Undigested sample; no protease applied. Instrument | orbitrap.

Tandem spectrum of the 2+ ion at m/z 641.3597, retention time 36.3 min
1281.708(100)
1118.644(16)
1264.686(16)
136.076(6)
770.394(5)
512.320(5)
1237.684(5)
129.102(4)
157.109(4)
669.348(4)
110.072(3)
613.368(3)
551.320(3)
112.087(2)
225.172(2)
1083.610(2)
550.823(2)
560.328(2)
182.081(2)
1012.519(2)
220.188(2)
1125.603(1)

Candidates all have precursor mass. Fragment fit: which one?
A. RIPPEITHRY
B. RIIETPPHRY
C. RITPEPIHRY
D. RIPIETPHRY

Best fit: B
Number of matched b and y ions: 4 for A, 8 for B, 4 for C and 4 for D.

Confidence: near certain, 99%
Assigned peaks:
* 110.07 = imm H
* 112.09 = imm R-NH3
* 136.08 = imm Y
* 182.08 = y1
* 512.32 = b4
* 550.82 = b9^2
* 613.37 = b5
* 669.35 = y5
* 770.39 = y6
* 1012.52 = y8
* 1083.61 = b9-NH3
* 1125.60 = y9
* 1281.71 = p